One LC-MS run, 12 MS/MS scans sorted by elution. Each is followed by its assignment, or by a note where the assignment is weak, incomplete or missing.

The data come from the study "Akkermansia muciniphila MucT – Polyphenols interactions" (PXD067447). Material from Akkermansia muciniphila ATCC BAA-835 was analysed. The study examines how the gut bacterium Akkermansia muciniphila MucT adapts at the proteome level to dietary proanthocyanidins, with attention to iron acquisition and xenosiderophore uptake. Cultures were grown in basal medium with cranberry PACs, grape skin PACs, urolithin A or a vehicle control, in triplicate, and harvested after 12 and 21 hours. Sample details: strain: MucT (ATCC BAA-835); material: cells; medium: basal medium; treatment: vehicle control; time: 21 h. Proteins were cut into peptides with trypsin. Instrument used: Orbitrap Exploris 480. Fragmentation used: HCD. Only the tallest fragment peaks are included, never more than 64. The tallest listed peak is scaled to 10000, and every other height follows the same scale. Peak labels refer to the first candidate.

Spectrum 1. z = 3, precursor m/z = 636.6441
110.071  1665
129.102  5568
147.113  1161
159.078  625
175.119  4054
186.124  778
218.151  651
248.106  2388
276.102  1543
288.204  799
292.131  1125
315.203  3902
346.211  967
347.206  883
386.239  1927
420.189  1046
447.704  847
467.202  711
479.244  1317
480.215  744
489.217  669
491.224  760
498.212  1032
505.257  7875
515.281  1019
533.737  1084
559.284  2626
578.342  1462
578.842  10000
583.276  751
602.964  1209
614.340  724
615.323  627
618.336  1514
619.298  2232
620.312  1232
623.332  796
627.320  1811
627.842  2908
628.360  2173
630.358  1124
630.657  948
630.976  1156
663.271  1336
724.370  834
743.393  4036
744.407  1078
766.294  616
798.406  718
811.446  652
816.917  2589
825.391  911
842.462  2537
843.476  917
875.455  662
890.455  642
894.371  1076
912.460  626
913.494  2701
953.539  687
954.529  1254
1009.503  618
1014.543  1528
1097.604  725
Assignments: 147.113: y1 | 218.151: y2 | 315.203: y3 | 386.239: y4 | 515.281: y5 | 628.360: y6 | 743.393: y7 | 842.462: y8 | 913.494: y9 | 1014.543: y10 | 623.332: y12++ | 724.370: y14++ | 816.917: y16++ | 602.964: y17+++ | 276.102: b2 | 663.271: b6 | 766.294: b7 | 894.371: b8 | 498.212: b9++ | 533.737: b10++ | 583.276: b11++ | 129.102: y1-H2O | 489.217: b9-H2O++ | 248.106: a2 | 630.976: p-NH3+++
Rank 1: TC[+71.0371]GKSDCKTAVDLEAPAK
Match confidence: fair, 75%

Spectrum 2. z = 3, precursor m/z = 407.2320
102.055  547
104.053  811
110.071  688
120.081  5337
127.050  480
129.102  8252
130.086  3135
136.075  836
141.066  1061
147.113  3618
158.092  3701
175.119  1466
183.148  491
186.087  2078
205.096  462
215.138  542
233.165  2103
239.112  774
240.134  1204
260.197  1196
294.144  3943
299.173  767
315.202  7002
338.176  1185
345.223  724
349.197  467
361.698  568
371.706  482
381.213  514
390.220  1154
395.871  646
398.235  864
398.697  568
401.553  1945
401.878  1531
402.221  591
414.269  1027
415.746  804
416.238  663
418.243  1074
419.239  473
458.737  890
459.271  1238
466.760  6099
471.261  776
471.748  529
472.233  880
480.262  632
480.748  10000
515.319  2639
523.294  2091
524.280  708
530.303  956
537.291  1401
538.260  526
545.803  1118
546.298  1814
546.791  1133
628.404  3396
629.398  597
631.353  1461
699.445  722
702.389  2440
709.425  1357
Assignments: 175.119: y1 | 345.223: y3 | 459.271: y4 | 530.303: y5 | 631.353: y6 | 702.389: y7 | 415.746: y8++ | 480.262: y9++ | 381.213: b7++ | 523.294: b10++ | 158.092: y1-NH3 | 471.261: y9-H2O++ | 471.748: y9-NH3++ | 233.165: a2 | 401.553: p-NH3+++ | 102.055: immonium E | 120.081: immonium F
Rank 1: FIEKATANGIR
Match confidence: firm, 99%

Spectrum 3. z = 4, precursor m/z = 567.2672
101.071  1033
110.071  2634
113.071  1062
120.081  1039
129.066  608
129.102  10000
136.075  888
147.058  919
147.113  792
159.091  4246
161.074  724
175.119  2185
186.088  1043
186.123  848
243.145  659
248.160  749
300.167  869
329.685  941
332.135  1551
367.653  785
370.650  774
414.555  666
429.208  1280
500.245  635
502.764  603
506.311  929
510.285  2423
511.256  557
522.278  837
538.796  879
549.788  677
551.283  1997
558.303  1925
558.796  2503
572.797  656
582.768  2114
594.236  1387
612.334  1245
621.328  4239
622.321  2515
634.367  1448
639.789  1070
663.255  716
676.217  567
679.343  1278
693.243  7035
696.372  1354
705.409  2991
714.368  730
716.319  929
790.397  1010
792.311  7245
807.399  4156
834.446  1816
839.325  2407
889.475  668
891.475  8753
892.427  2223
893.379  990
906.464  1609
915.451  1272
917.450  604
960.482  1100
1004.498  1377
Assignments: 147.113: y1 | 248.160: y2 | 915.451: y8 | 522.278: y9++ | 572.797: y10++ | 621.328: y11++ | 414.555: y11+++ | 714.368: y12++ | 594.236: b5 | 839.325: b7 | 129.102: y1-H2O | 110.071: immonium H | 120.081: immonium F | 159.091: immonium W
Rank 1: HHDGFC[+71.0371]AWPTKSTDHNITK
Match confidence: tentative, 40%

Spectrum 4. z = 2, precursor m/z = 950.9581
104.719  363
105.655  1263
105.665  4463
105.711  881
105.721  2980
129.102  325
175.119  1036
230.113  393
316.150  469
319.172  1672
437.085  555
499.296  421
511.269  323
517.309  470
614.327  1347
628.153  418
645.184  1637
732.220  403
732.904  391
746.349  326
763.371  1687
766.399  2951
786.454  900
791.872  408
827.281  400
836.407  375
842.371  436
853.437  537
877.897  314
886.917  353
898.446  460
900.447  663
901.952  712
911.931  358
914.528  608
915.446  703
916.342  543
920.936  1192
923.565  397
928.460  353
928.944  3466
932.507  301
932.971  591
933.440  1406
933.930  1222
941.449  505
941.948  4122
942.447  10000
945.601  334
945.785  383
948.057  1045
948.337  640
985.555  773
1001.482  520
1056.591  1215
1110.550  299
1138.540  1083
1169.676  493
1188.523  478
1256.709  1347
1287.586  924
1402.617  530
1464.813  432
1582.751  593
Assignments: 175.119: y1 | 319.172: y3 | 763.371: y7 | 1188.523: y10 | 1287.586: y11 | 1402.617: y12 | 836.407: y14++ | 230.113: b2 | 499.296: b4 | 614.327: b5 | 1001.482: b8 | 1138.540: b9 | 1582.751: b13 | 791.872: b13++ | 746.349: y7-NH3 | 1110.550: a9 | 941.948: p-H2O++ | 942.447: p-NH3++
Rank 1: TQIRDVC[+71.0371]NHPAFEGSR
Match confidence: fair, 75%

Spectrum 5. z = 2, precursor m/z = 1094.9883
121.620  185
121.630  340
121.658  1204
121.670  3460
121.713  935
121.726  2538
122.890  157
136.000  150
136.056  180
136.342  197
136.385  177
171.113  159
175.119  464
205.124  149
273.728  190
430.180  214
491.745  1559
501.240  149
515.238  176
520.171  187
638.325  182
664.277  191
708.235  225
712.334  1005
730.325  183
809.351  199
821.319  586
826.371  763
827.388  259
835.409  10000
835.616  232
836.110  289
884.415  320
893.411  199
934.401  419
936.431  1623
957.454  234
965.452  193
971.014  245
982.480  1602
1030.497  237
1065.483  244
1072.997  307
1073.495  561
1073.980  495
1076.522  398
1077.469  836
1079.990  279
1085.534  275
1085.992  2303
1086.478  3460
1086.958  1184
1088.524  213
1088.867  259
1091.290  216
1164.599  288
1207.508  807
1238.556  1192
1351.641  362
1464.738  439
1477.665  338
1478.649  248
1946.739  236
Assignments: 175.119: y1 | 501.240: y5 | 712.334: y7 | 826.371: y8 | 982.480: y9 | 835.409: y16++ | 936.431: y18++ | 520.171: b5 | 708.235: b7 | 821.319: b8 | 934.401: b9 | 1207.508: b12 | 1477.665: b14 | 809.351: y8-NH3 | 965.452: y9-NH3 | 1238.556: y12-NH3 | 1351.641: y13-NH3 | 1464.738: y14-NH3 | 884.415: y17-NH3++ | 730.325: b14-H2O++ | 1085.992: p-H2O++ | 1086.478: p-NH3++
Rank 1: MGESDGMLISADRNPNTN[-17.0265]GAR
Match confidence: tentative, 45%
Not ruled out: MGESDGMLISADRNPN[-17.0265]TNGAR (speculative, 20%)
Positional isomers that this scan does not fully resolve.

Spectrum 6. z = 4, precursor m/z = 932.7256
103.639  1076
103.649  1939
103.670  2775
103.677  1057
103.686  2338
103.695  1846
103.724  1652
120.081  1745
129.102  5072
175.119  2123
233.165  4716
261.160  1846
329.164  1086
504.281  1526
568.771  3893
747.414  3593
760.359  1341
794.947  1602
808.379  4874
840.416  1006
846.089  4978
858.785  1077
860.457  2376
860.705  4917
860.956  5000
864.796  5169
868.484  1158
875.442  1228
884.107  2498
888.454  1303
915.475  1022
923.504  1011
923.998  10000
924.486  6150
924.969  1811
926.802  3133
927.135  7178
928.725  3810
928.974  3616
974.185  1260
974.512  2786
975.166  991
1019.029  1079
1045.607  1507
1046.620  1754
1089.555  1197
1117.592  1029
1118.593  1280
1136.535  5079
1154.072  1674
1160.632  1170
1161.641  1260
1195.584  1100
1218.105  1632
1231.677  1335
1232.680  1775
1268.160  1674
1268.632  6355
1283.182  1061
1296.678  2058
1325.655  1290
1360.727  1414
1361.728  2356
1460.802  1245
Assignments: 175.119: y1 | 808.379: y6 | 1136.535: y9 | 568.771: y9++ | 860.457: y29++++ | 1296.678: b23++ | 864.796: b23+++ | 974.185: b26+++ | 840.416: b8-H2O | 120.081: immonium F | 860.705: y29++++ 13C | 860.956: y29++++ 13C2 | 974.512: b26+++ 13C
Rank 1: SSDIRLDALQYHSQPRPGKVETLPCKPC[+71.0371]FSQR
Match confidence: speculative, 35%

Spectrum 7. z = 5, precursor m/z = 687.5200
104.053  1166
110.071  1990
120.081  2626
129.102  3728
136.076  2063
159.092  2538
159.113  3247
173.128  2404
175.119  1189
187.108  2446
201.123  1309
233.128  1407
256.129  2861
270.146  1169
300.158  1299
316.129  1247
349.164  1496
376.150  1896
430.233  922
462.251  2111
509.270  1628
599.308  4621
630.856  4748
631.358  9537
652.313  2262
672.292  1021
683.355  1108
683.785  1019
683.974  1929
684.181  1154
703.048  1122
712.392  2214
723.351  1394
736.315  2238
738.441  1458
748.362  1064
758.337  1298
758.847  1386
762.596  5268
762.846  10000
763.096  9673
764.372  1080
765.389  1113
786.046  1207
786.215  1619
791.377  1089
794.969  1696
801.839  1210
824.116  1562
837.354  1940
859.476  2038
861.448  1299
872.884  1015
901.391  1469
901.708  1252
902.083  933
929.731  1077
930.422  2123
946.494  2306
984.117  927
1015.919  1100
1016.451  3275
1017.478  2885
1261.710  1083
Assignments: 175.119: y1 | 349.164: y2 | 462.251: y3 | 599.308: y4 | 300.158: y4++ | 712.392: y5 | 430.233: y6++ | 946.494: y7 | 509.270: y8++ | 652.313: y11++ | 723.351: y13++ | 984.117: y25+++ | 1016.451: y26+++ | 187.108: b2 | 256.129: b3-H2O | 791.377: b14-H2O++ | 159.113: a2 | 376.150: internal PYD | 104.053: immonium M | 110.071: immonium H | 120.081: immonium F | 136.076: immonium Y
Rank 1: VSSLPYDVMNHREAEEMAAGNDASFLHIC[+71.0371]R
Match confidence: tentative, 40%

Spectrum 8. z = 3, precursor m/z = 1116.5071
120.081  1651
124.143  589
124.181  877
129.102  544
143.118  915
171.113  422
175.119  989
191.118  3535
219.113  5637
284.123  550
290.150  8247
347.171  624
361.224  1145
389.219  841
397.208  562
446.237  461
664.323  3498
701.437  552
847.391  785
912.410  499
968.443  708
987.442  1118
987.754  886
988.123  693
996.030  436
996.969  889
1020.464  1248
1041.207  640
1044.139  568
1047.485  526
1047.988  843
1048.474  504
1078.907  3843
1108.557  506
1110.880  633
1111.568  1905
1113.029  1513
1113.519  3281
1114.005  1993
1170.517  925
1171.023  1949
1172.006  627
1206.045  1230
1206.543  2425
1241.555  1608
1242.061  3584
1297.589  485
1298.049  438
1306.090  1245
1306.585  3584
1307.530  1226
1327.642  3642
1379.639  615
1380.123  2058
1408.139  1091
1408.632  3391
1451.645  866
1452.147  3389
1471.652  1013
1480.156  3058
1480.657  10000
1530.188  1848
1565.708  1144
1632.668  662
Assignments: 175.119: y1 | 1327.642: y10 | 664.323: y10++ | 847.391: y13++ | 968.443: y15++ | 996.969: y16++ | 1047.485: y17++ | 1170.517: y19++ | 1206.045: y20++ | 1241.555: y21++ | 1306.090: y22++ | 1379.639: y23++ | 1408.139: y24++ | 1451.645: y25++ | 1480.156: y26++ | 219.113: b2 | 290.150: b3 | 389.219: b4 | 446.237: b5 | 1297.589: y22-NH3++ | 1471.652: y26-NH3++ | 191.118: a2 | 361.224: a4 | 143.118: internal AV-CO | 171.113: internal AV | 120.081: immonium F | 1047.988: y17++ 13C | 1171.023: y19++ 13C | 1206.543: y20++ 13C | 1242.061: y21++ 13C | 1306.585: y22++ 13C | 1408.632: y24++ 13C | 1480.657: y26++ 13C
Rank 1: AFAVGSGFEAADMTGLEHNDPFYMQGC[+71.0371]RVR
Match confidence: fair, 65%

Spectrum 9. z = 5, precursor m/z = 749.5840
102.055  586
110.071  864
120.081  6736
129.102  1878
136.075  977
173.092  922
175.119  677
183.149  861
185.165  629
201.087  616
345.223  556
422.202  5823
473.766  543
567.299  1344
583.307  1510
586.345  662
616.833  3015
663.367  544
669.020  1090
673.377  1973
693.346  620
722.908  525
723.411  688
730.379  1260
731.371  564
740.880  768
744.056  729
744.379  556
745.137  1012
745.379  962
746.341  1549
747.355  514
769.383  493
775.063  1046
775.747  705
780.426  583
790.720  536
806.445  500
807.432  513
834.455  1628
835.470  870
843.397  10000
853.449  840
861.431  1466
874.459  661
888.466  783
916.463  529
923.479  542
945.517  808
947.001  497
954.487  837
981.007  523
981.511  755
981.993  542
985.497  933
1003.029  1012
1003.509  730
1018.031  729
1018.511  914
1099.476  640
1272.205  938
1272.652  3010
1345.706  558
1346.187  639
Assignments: 175.119: y1 | 345.223: y3 | 746.341: y7 | 843.397: y8 | 422.202: y8++ | 201.087: b2 | 834.455: b7 | 567.299: b10++ | 616.833: b11++ | 673.377: b12++ | 722.908: b13++ | 780.426: b14++ | 923.479: b17++ | 981.007: b18++ | 1345.706: b24++ | 102.055: a1 | 173.092: a2 | 583.307: internal PKEID | 730.379: internal PKEIDF | 110.071: immonium H | 120.081: immonium F | 723.411: b13++ 13C | 981.511: b18++ 13C
Rank 1: EAHRLNIPVCVLVDTNADPKEIDFPIPGNDDAVR selected as M+1
Match confidence: fair, 65%
Not ruled out: EAHRLNIPVCVLVDTN[+0.9840]ADPKEIDFPIPGNDDAVR (speculative, 15%)
The extra dalton could be deamidation or an isotope peak.

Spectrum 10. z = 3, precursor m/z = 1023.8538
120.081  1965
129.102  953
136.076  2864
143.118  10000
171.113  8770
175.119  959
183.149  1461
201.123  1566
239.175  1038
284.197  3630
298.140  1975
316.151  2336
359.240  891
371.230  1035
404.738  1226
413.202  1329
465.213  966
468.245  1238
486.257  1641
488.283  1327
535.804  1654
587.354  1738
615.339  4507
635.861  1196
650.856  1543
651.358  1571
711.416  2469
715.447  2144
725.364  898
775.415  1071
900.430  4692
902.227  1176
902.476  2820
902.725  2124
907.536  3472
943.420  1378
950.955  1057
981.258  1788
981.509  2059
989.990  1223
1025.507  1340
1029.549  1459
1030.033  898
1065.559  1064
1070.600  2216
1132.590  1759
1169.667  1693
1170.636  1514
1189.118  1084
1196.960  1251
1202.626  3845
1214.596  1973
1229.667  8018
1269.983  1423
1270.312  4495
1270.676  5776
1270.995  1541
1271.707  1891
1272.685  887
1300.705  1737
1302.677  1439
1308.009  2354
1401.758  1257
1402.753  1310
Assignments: 465.213: y4 | 725.364: y6 | 1214.596: y11 | 900.430: y17++ | 950.955: y18++ | 711.416: b7 | 404.738: b8++ | 907.536: b9 | 1070.600: b10 | 535.804: b10++ | 1169.667: b11 | 635.861: b12++ | 129.102: a2 | 120.081: immonium F | 136.076: immonium Y
Rank 1: GVRLDGLPVYVTPGSC[+71.0371]GLGTLSMFLNTCK
Match confidence: speculative, 35%

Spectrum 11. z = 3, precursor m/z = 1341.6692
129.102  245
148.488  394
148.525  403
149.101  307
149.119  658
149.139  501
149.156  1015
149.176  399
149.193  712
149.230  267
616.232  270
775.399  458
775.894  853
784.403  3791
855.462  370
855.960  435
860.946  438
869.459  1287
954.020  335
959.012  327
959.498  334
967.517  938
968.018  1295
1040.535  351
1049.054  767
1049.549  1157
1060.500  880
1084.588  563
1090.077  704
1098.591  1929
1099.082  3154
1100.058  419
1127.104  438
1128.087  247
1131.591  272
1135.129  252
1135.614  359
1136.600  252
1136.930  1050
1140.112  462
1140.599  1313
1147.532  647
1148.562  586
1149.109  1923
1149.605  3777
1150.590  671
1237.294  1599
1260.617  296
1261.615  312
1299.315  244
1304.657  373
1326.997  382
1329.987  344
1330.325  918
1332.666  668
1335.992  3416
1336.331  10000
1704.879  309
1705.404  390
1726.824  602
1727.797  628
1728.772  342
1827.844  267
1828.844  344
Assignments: 1726.824: y17 | 1827.844: y18 | 616.232: b5 | 784.403: b14++ | 869.459: b16++ | 967.517: b18++ | 1049.054: b19++ | 1098.591: b20++ | 1149.109: b21++ | 129.102: y1-H2O | 775.399: b14-H2O++ | 775.894: b14-NH3++ | 860.946: b16-NH3++ | 959.012: b18-NH3++ | 1040.535: b19-NH3++ | 1090.077: b20-NH3++ | 1140.112: b21-H2O++ | 1140.599: b21-NH3++ | 1335.992: p-NH3+++ | 968.018: b18++ 13C | 1049.549: b19++ 13C | 1149.605: b21++ 13C | 1336.331: p-NH3+++ 13C | 1828.844: y18 13C
Rank 1: QADWDAALRGVRLDGLPVYVTPGSCGLGT[-18.0106]LSM[+15.9949]FLNTCK
Match confidence: speculative, 10%
Not ruled out: QADWDAALRGVRLDGLPVYVTPGSCGLGTLSM[+15.9949]FLNT[-18.0106]CK (speculative, 10%); QADWDAALRGVRLDGLPVYVTPGS[-18.0106]CGLGTLSM[+15.9949]FLNTCK (speculative, 5%); QADWDAALRGVRLDGLPVYVTPGSCGLGTLS[-18.0106]M[+15.9949]FLNTCK (speculative, 5%)
Positional isomers that this scan does not fully resolve.

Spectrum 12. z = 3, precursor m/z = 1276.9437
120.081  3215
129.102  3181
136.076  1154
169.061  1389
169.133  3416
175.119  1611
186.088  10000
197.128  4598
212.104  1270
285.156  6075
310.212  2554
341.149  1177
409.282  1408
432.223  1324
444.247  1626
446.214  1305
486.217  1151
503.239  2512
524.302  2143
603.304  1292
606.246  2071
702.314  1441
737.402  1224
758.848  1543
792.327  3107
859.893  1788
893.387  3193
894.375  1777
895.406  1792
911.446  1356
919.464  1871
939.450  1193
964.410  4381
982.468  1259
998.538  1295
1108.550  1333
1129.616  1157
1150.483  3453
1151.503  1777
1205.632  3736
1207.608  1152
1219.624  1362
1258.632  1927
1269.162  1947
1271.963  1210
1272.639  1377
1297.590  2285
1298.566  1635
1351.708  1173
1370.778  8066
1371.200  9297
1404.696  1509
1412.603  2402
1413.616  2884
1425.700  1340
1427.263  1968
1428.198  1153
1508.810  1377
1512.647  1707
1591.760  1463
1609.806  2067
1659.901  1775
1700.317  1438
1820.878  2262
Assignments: 175.119: y1 | 446.214: y3 | 503.239: y4 | 606.246: y5 | 792.327: y6 | 893.387: y7 | 964.410: y8 | 1150.483: y9 | 1412.603: y11 | 1820.878: y15 | 186.088: b2 | 285.156: b3 | 432.223: b4 | 486.217: y4-NH3 | 169.061: b2-NH3 | 702.314: b7-NH3 | 939.450: b17-H2O++ | 310.212: internal IPV | 409.282: internal PVLV | 444.247: internal LKSD | 120.081: immonium F | 1413.616: y11 13C
Rank 1: ANVFSEANFEDEVLKSDIPVLVDFWATWCGPC[+71.0371]R
Match confidence: tentative, 40%